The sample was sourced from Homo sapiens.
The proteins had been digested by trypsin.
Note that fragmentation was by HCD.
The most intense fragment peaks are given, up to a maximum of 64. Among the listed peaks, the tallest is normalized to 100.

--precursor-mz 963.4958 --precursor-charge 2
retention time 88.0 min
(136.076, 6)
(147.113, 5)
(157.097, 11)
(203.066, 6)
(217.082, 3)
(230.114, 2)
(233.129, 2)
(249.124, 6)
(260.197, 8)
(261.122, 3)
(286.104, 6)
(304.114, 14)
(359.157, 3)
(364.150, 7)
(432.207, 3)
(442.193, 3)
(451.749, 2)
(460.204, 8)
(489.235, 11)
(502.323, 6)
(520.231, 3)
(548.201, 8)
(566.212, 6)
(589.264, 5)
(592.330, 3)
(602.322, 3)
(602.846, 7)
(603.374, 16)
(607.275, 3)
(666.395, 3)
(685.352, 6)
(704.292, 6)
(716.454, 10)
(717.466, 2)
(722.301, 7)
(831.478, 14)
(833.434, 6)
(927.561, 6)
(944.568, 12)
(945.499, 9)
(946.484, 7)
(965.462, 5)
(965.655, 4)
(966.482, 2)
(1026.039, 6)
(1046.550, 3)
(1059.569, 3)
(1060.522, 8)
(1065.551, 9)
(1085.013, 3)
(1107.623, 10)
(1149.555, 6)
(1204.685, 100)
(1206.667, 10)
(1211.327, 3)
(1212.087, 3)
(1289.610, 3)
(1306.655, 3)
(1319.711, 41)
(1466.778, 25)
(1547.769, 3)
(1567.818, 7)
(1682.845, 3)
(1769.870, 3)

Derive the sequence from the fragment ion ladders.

The precursor m/z of 963.4958 at charge 2+ translates to a neutral mass of 1924.977 Da.

y series, C-terminal residue first, counted from water plus a proton (19.018):
y1 147.113: +128.095 = K
y2 260.197: +113.084 = L/I
y4 502.323: +242.126 = perhaps E + L/I, or K + N (order unknown)
y5 603.374: +101.051 = T
y6 716.454: +113.080 = L/I
y7 831.478: +115.024 = D
y8 944.568: +113.090 = L/I
y9 1107.623: +163.055 = Y
y10 1204.685: +97.062 = P
y11 1319.711: +115.026 = D
y12 1466.778: +147.067 = F
y13 1567.818: +101.040 = T
y14 1682.845: +115.027 = D
y15 1769.870: +87.025 = S
From the end of the y ladder to the whole peptide (MH+): 156.11 = tentatively R

b ions: N-terminus first, starting mass one proton (1.007):
b 157.097: +156.090 = perhaps R, or G + V (order unknown)
b 359.157: +202.060 = perhaps A + M, or D + S (order unknown)
b 460.204: +101.047 = T
b 607.275: +147.071 = F
b 722.301: +115.026 = D

The steps fix <gap 156.090>SDTFDPYLDLT<gap 242.126>LK, where a mass stands for residues that they leave open. Any L could be I.

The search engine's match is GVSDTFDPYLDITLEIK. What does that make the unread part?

GV weighs 156.090, for the gap of 156.090.
LE weighs 242.127, for the gap of 242.126.
The whole peptide comes to 1924.967 Da, against 1924.977 measured.

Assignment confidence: 0.99
Annotated peaks: {"Y immonium": 136.076, "y1": 147.113, "b2": 157.097, "int(SD)": 203.066, "int(DT)": 217.082, "int(PY-CO)": 233.129, "int(TF)": 249.124, "y2": 260.197, "int(PY)": 261.122, "int(SDT-H2O)": 286.104, "int(SDT)": 304.114, "b4": 359.157, "int(DTF)": 364.150, "a5": 432.207, "b5-H2O": 442.193, "b5": 460.204, "int(DPYL)": 489.235, "y4": 502.323, "b6-H2O": 589.264, "int(PYLDI)": 602.322, "y10^2": 602.846, "y5": 603.374, "b6": 607.275, "b7-H2O": 704.292, "y6": 716.454, "b7": 722.301, "y7": 831.478, "y8": 944.568, "y9": 1107.623, "y10": 1204.685, "y11": 1319.711, "y12": 1466.778, "y13": 1567.818, "y14": 1682.845, "y15": 1769.870}